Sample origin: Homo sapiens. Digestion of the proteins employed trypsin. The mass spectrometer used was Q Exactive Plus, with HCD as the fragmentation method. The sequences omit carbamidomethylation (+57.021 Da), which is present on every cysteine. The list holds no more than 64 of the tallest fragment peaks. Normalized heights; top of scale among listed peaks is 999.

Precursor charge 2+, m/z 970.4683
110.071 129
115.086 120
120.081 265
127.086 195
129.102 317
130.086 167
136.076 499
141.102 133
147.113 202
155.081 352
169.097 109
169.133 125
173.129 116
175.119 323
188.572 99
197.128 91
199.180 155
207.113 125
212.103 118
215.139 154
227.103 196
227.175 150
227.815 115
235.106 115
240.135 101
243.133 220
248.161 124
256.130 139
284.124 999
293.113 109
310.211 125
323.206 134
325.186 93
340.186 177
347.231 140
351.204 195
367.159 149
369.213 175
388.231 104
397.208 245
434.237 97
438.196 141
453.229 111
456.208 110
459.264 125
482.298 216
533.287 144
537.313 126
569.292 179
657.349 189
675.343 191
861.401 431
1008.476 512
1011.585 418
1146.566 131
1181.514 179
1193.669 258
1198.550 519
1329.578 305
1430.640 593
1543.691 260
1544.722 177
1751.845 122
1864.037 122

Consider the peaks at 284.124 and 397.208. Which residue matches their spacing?
The peaks are 113.084 apart, matching leucine or isoleucine (L/I) with residue mass 113.084.

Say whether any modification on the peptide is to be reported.
Yes, it has oxidation to kynurenine on W8.

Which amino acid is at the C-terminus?
R (arginine).

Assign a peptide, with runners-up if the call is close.
GPELLTMW[Trp->Kynurenin]FGESEANVR (confidence 90%)

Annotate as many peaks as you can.
120.081	Imm-F
127.086	a2
155.081	b2
175.119	y1
197.128	internal-LT-H2O
199.180	internal-LL-CO
215.139	internal-LT
227.103	internal-PE
227.175	internal-LL
243.133	internal-EL
256.130	a3
284.124	b3
340.186	internal-PEL
369.213	a4
388.231	y3
397.208	b4
459.264	y4
675.343	y6
861.401	y8
1008.476	y9
1181.514	y10-NH3
1198.550	y10
1329.578	y11
1430.640	y12
1543.691	y13